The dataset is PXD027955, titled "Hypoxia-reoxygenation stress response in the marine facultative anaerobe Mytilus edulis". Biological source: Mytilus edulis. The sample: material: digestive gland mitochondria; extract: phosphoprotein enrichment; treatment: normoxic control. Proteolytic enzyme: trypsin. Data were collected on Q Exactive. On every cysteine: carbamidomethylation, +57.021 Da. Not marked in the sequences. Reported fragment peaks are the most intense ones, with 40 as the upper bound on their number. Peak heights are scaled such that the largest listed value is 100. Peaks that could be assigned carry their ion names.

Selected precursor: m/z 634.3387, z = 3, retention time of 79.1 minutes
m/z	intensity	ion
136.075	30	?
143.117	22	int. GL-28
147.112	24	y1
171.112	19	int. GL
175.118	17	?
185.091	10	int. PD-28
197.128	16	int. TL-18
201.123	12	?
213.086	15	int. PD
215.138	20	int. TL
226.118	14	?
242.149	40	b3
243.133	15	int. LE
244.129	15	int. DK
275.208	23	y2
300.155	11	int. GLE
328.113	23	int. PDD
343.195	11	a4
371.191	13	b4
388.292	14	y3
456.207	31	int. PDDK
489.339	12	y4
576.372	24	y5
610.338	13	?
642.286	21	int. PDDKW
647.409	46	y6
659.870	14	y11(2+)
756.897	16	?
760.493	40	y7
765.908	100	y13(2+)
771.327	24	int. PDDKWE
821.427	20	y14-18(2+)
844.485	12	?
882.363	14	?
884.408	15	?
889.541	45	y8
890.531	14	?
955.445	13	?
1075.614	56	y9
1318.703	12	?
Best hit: AGLEPDDKWELASTLKK [confident, 99%]
Modified residues: none
Calculated monoisotopic mass: 1899.9942 Da
Share of listed intensity explained: 80%
Backbone bonds with an ion: 12 of 16
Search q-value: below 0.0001
Protein's organism: Mytilus edulis
Order taken from the database: A1-L3, P5-D6, D7-K8